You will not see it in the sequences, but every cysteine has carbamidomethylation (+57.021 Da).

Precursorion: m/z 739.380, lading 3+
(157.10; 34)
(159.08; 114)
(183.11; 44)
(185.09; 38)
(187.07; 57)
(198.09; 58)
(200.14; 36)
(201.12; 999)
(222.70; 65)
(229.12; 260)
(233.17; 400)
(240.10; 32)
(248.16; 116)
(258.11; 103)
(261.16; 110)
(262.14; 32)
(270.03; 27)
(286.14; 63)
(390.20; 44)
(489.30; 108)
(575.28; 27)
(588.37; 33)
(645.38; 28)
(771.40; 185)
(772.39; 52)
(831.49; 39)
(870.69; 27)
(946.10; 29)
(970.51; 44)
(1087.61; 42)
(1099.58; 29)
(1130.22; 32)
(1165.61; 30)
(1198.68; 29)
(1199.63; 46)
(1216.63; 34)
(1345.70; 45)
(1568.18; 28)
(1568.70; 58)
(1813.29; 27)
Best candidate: DLGTGAGEAVFVEAKPVANQDK
Conf.: 0.90
Could also be: none
Formula: C96H154N26O34
Calculated monoisotopic mass: 2215.1121 Da
Matched intensity: 56%
From protein: Low temperature viability protein (SMACR_04424, A0A8S8ZR02)
Position in protein: 92-113
Organism: Sordaria macrospora
Precursor neutral mass: 2215.118 Da
Residues the ladder does not order: D1-L2, T4-V10, F11-V12, E13-K15, P16-V17, A18-N19, D21-K22
Interpreted peaks: {"159.08": "internal-GT", "187.07": "internal-GE", "200.14": "internal-AK", "201.12": "a(2)", "229.12": "b(2)", "240.10": "internal-AGE-H2O", "258.11": "internal-AGE", "262.14": "y(2)", "286.14": "b(3)", "390.20": "y(3)", "575.28": "y(5)", "771.40": "y(7)", "1099.58": "y(10)", "1345.70": "y(12)"}

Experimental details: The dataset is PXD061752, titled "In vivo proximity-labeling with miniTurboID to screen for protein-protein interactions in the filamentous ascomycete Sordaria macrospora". Sample from Sordaria macrospora. Experimental condition: material: mycelium, biotin affinity-enriched proteins; medium: Biomalt maize medium. Digestion protease: trypsin. Mass spectrometer: Q Exactive HF. These are deconvoluted peaks, so an ion of higher charge, the precursor included, can appear at its 1+ m/z.